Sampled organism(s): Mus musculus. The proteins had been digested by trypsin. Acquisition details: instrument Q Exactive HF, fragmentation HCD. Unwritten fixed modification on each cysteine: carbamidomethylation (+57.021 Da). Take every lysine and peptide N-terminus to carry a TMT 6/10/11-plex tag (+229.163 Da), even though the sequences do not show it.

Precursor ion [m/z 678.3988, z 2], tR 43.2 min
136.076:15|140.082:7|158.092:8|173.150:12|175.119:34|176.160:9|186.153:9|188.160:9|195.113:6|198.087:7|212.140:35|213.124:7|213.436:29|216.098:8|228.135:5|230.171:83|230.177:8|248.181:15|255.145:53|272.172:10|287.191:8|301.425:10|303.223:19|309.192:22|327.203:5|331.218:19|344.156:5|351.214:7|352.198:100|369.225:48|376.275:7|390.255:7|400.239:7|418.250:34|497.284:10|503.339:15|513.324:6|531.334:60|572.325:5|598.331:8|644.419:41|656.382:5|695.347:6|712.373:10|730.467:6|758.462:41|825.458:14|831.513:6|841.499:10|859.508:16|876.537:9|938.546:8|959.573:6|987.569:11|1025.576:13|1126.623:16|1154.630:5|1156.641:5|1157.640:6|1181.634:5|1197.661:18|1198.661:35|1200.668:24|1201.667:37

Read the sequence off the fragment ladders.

A neutral mass of 1354.783 Da follows from the precursor at m/z 678.3988 with charge 2+.

y ladder from the C-terminus, baseline water + proton = 19.018:
y1 175.119: +156.101 = R
y2 272.172: +97.053 = P
y3 369.225: +97.053 = P
y4 497.284: +128.059 = Q
y5 598.331: +101.047 = T
y6 712.373: +114.042 = N
y7 825.458: +113.085 = L/I
y8 938.546: +113.088 = L/I
y9 1025.576: +87.030 = S
Last y -> MH+ (whole peptide): 330.21 = T with the terminal +229.16

b ions: N-terminus first, starting mass one proton (1.007):
b1 331.218: +330.211 = T with the terminal +229.16
b2 418.250: +87.032 = S
b3 531.334: +113.084 = L/I
b4 644.419: +113.085 = L/I
b5 758.462: +114.043 = N
b6 859.508: +101.046 = T
b7 987.569: +128.061 = Q
The whole peptide (MH+ - H2O) lies 350.21 above the last b ion, matching an open gap

So the match is TSLLNTQPPR, and its mass works out to 1354.777 Da. The ladders do not distinguish L from I.

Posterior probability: 99%
Peaks accounted for: 352.198 (y3-NH3), 230.171 (whole tag), 531.334 (b3), 255.145 (y2-NH3), 369.225 (y3), 758.462 (b5), 644.419 (b4), 175.119 (y1), 418.250 (b2), 303.223 (a1), 331.218 (b1), 859.508 (b6), 503.339 (a3), 825.458 (y7), 1025.576 (y9), 987.569 (b7), 272.172 (y2), 497.284 (y4), 712.373 (y6), 841.499 (b6-H2O), 598.331 (y5), 938.546 (y8), 158.092 (y1-NH3), 216.098 (int(NT)), 198.087 (int(NT-H2O)), 400.239 (b2-H2O), 390.255 (a2), 351.214 (y3-H2O), 195.113 (int(PP)), 730.467 (a5), 695.347 (y6-NH3), 831.513 (a6), 513.324 (b3-H2O), 959.573 (a7), 228.135 (int(LN)), 344.156 (int(NTQ))